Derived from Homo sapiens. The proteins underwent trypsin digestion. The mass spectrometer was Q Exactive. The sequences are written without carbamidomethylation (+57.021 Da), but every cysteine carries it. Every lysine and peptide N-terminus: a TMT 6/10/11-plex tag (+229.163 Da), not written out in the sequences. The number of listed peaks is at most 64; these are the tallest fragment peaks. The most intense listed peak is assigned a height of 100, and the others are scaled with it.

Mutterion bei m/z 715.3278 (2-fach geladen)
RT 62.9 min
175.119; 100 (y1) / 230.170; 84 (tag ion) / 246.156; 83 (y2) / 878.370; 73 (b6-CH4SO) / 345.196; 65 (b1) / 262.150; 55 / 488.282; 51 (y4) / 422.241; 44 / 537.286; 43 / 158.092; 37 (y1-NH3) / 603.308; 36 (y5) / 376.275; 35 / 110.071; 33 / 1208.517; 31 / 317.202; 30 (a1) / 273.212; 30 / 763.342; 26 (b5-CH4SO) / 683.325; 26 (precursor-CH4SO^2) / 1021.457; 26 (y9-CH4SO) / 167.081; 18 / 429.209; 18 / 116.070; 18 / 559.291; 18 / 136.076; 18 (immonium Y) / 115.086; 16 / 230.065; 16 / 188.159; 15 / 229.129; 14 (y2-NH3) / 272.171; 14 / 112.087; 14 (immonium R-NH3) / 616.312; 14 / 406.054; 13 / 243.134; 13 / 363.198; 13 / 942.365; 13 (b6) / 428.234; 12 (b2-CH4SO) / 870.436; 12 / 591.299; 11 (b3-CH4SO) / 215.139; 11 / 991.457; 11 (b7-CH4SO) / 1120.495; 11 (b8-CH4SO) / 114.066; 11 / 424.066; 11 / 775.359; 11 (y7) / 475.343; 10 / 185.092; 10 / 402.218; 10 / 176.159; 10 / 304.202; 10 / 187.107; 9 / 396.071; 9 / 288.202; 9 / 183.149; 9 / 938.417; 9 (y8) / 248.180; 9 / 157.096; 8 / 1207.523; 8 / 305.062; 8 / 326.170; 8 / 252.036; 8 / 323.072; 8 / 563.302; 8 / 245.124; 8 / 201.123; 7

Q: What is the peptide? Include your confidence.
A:
* DM(+15.99)YGDDLEAR | 99%

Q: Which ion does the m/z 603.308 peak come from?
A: m/z 603.308 = y5; the last 5 residues (DLEAR), charge 1+.

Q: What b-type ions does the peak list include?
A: b1 and b6.

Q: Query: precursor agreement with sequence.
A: The calculated m/z comes out at 715.3270, for an error of +1.2 ppm.